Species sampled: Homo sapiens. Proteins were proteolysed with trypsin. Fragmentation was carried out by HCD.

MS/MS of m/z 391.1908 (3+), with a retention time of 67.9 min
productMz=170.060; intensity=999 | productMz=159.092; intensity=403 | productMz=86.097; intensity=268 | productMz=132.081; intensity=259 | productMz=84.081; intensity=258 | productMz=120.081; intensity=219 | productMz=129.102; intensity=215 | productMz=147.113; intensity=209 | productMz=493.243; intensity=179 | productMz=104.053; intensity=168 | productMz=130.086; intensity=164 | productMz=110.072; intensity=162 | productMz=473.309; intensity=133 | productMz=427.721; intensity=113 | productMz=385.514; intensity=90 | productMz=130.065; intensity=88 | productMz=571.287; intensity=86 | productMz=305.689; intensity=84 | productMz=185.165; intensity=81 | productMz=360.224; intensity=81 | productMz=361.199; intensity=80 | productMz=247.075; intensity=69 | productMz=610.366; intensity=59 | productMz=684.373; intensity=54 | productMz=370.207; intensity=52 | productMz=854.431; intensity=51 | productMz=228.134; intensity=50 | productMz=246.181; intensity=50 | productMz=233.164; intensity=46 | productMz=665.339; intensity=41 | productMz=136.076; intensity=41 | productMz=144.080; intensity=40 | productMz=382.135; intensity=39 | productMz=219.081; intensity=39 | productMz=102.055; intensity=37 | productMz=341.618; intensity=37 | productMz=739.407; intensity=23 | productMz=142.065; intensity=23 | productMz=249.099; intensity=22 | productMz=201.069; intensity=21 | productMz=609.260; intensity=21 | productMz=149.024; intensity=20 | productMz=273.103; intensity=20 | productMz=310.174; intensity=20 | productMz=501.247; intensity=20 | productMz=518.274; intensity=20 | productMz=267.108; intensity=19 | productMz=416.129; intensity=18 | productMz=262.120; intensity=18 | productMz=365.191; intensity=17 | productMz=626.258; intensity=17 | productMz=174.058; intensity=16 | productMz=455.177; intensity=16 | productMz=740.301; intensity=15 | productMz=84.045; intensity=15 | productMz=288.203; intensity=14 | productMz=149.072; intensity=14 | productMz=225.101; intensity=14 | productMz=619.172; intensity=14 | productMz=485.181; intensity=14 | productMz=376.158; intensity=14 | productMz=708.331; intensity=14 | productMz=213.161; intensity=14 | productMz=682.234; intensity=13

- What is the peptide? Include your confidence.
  {"WMDEHLNVK": "99%"}

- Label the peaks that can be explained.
  84.045 is imm(E-H2O), 84.081 is imm(K-NH3), 86.097 is imm(L/I), 102.055 is imm(E), 104.053 is imm(M), 110.072 is imm(H), 129.102 is y(1)-H2O, 130.086 is y(1)-NH3, 147.113 is y(1), 159.092 is imm(W), 219.081 is internal MD-CO, 228.134 is internal LN, 246.181 is y(2), 247.075 is internal MD, 249.099 is internal EH-H2O, 267.108 is internal EH, 305.689 is y(5)(2+), 360.224 is y(3), 361.199 is y(6)-H2O(2+), 365.191 is internal HLN, 370.207 is y(6)(2+), 382.135 is internal DEH, 385.514 is p-NH3(3+), 427.721 is y(7)(2+), 455.177 is b(7)-NH3(2+), 473.309 is y(4), 493.243 is y(8)(2+), 610.366 is y(5), 739.407 is y(6), 854.431 is y(7)

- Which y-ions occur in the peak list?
  y1, y2, y3, y4, y5, y6, y7 and y8.

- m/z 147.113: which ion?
  m/z 147.113 = y(1); the last residue (K), charge 1+.

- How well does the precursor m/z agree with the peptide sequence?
  The error is +1.2 ppm relative to the theoretical m/z of 391.1903.